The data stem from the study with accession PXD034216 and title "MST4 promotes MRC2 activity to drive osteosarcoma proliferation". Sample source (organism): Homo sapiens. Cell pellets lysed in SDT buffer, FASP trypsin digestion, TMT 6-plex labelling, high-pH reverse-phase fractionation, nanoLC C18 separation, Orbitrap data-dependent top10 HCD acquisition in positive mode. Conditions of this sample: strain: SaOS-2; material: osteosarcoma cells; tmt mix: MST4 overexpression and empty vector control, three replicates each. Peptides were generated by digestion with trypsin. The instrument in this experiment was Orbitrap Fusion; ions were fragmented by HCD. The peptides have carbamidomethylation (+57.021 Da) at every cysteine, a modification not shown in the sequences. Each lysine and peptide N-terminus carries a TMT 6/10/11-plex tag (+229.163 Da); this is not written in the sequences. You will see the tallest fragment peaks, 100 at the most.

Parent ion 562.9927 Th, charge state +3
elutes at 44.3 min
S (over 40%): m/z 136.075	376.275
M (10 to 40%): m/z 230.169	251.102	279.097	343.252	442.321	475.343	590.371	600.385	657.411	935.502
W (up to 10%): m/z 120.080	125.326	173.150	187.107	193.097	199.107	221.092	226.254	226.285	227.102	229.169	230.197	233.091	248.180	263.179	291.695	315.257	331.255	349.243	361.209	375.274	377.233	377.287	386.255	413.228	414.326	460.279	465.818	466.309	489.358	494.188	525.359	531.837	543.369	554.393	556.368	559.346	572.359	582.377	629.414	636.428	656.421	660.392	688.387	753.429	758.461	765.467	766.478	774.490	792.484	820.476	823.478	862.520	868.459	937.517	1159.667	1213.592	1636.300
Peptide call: MVVEHPEFLK (almost certain, 99%)
Modifications: only the fixed ones; Formula: C73[13C]8H129N15[15N]2O19S; Calculated monoisotopic mass: 1685.9580 Da; Precursor mass error: -1.1 ppm; Matched intensity: 25%; Backbone bonds with an ion: 9 of 9; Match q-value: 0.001; Neutral mass: 1685.956 Da; Residues whose order the peaks leave open: none
Peak identities: 120.080 is imm F, 230.169 is whole tag, 361.209 is b(1), 376.275 is y(1), 413.228 is b(5)^2, 460.279 is b(2), 489.358 is y(2), 559.346 is b(3), 636.428 is y(3), 660.392 is a(4), 688.387 is b(4), 765.467 is y(4), 862.520 is y(5)